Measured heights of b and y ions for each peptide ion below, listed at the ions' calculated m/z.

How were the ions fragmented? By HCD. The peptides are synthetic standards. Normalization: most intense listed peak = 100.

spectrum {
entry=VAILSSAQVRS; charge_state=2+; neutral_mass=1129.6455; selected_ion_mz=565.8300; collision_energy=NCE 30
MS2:
171.113 37 <b(2)>
262.151 6 <y(2)>
284.197 51 <b(3)>
361.219 5 <y(3)>
397.281 6 <b(4)>
424.235 3 <y(8)++>
480.777 3 <y(9)++>
484.313 2 <b(5)>
489.278 7 <y(4)>
560.315 11 <y(5)>
647.347 29 <y(6)>
734.379 100 <y(7)>
847.463 60 <y(8)>
960.547 15 <y(9)>
1031.584 6 <y(10)>
}

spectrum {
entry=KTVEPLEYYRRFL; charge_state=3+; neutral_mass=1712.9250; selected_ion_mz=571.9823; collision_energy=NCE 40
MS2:
132.102 4 <y(1)>
230.150 4 <b(2)>
279.170 3 <y(2)>
435.271 5 <y(3)>
458.261 3 <b(4)>
459.253 16 <y(6)++>
523.775 5 <y(7)++>
580.317 2 <y(8)++>
628.843 100 <y(9)++>
693.364 30 <y(10)++>
742.898 49 <y(11)++>
793.422 82 <y(12)++>
917.499 4 <y(6)>
1046.542 2 <y(7)>
1256.679 6 <y(9)>
}

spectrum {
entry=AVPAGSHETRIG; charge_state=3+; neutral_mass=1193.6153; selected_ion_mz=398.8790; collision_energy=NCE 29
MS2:
171.113 22 <b(2)>
356.690 19 <y(6)++>
400.206 10 <y(7)++>
428.717 30 <y(8)++>
446.272 21 <y(4)>
464.236 91 <y(9)++>
503.757 9 <b(10)++>
512.762 100 <y(10)++>
575.315 24 <y(5)>
712.374 10 <y(6)>
799.406 5 <y(7)>
856.427 19 <y(8)>
927.464 16 <y(9)>
}

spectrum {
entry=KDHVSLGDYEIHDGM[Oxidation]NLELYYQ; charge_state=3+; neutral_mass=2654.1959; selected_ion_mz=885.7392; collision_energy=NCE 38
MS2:
147.076 100 <y(1)>
244.129 5 <b(2)>
310.140 56 <y(2)>
381.188 15 <b(3)>
426.714 1 <b(8)++>
480.257 20 <b(4)>
567.289 5 <b(5)>
572.767 1 <b(10)++>
680.373 7 <b(6)>
737.394 2 <b(7)>
755.352 3 <b(13)++>
783.863 3 <b(14)++>
852.421 6 <b(8)>
857.380 4 <b(15)++>
914.402 10 <b(16)++>
1015.484 4 <b(9)>
1035.465 3 <b(18)++>
1144.527 6 <b(10)>
1257.611 4 <b(11)>
}

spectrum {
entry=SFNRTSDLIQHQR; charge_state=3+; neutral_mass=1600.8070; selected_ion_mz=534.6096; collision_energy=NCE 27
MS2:
175.119 7 <y(1)>
220.622 9 <y(3)++>
284.651 14 <y(4)++>
303.178 19 <y(2)>
341.193 16 <y(5)++>
397.735 33 <y(6)++>
404.683 12 <b(7)++>
440.236 56 <y(3)>
461.225 16 <b(8)++>
517.767 2 <b(9)++>
568.295 100 <y(4)>
650.326 7 <b(11)++>
681.379 33 <y(5)>
684.361 19 <y(11)++>
714.355 7 <b(12)++>
794.463 2 <y(6)>
808.358 63 <b(7)>
921.442 84 <b(8)>
1034.526 21 <b(9)>
1162.585 9 <b(10)>
}

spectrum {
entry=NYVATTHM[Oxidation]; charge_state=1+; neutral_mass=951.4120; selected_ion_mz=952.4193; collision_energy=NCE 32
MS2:
278.114 55 <b(2)>
303.112 100 <y(2)>
377.182 54 <b(3)>
404.160 43 <y(3)>
448.219 34 <b(4)>
505.208 29 <y(4)>
549.267 10 <b(5)>
576.245 31 <y(5)>
675.313 13 <y(6)>
787.373 20 <b(7)>
}

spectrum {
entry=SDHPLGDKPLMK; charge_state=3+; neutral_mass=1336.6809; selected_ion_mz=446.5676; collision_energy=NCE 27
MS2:
147.113 44 <y(1)>
203.066 14 <b(2)>
244.649 37 <y(4)++>
278.153 26 <y(2)>
308.696 11 <y(5)++>
340.125 55 <b(3)>
366.210 3 <y(6)++>
391.237 11 <y(3)>
394.720 6 <y(7)++>
437.178 3 <b(4)>
451.262 7 <y(8)++>
474.233 3 <b(9)++>
488.290 78 <y(4)>
499.789 100 <y(9)++>
530.775 47 <b(10)++>
550.262 14 <b(5)>
568.318 43 <y(10)++>
596.295 19 <b(11)++>
607.283 10 <b(6)>
616.385 8 <y(5)>
625.832 9 <y(11)++>
722.310 38 <b(7)>
731.412 4 <y(6)>
788.433 25 <y(7)>
850.405 10 <b(8)>
901.518 10 <y(8)>
998.570 5 <y(9)>
}

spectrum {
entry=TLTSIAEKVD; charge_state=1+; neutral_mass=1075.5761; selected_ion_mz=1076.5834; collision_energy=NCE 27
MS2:
215.139 6 <b(2)>
316.187 5 <b(3)>
361.208 22 <y(3)>
403.219 15 <b(4)>
490.251 17 <y(4)>
516.303 11 <b(5)>
561.288 25 <y(5)>
587.340 12 <b(6)>
674.372 5 <y(6)>
716.383 17 <b(7)>
761.404 6 <y(7)>
844.477 18 <b(8)>
862.452 12 <y(8)>
943.546 100 <b(9)>
}

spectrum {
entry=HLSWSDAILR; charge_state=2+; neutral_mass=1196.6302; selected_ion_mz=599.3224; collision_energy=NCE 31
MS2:
175.119 7 <y(1)>
251.150 63 <b(2)>
288.203 1 <y(2)>
338.182 5 <b(3)>
472.324 12 <y(4)>
587.351 3 <y(5)>
674.383 8 <y(6)>
726.321 2 <b(6)>
797.358 1 <b(7)>
860.462 15 <y(7)>
910.442 2 <b(8)>
947.495 100 <y(8)>
1023.526 1 <b(9)>
1060.579 26 <y(9)>
}

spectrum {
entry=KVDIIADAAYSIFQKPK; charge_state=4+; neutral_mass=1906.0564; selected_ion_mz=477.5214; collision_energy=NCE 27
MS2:
147.113 11 <y(1)>
244.166 17 <y(2)>
285.186 3 <b(5)++>
320.705 3 <b(6)++>
324.197 3 <y(5)++>
343.198 8 <b(3)>
372.261 9 <y(3)>
380.739 5 <y(6)++>
424.255 13 <y(7)++>
456.282 100 <b(4)>
500.319 11 <y(4)>
505.787 41 <y(8)++>
541.306 36 <y(9)++>
569.366 47 <b(5)>
576.824 41 <y(10)++>
634.338 54 <y(11)++>
640.403 8 <b(6)>
647.388 33 <y(5)>
669.856 79 <y(12)++>
755.430 20 <b(7)>
760.472 15 <y(6)>
826.467 7 <b(8)>
847.504 39 <y(7)>
1010.567 20 <y(8)>
1081.604 4 <y(9)>
}

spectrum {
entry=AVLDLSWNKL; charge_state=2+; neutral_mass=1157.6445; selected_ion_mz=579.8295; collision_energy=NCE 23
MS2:
132.102 7 <y(1)>
171.113 72 <b(2)>
260.197 10 <y(2)>
284.197 19 <b(3)>
374.240 11 <y(3)>
380.721 1 <y(6)++>
399.224 26 <b(4)>
494.777 46 <y(8)++>
512.308 19 <b(5)>
514.282 10 <b(9)++>
544.311 5 <y(9)++>
560.319 18 <y(4)>
599.340 9 <b(6)>
647.351 47 <y(5)>
760.435 29 <y(6)>
785.419 3 <b(7)>
875.462 60 <y(7)>
899.462 6 <b(8)>
988.546 100 <y(8)>
1027.557 7 <b(9)>
1087.615 2 <y(9)>
}

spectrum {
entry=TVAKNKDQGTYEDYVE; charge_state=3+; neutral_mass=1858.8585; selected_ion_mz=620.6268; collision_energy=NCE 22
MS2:
148.060 72 <y(1)>
201.123 8 <b(2)>
247.129 26 <y(2)>
272.160 3 <b(3)>
400.255 1 <b(4)>
514.298 1 <b(5)>
603.809 1 <b(11)++>
668.331 4 <b(12)++>
725.844 49 <b(13)++>
807.376 100 <b(14)++>
830.378 3 <y(14)++>
856.910 53 <b(15)++>
}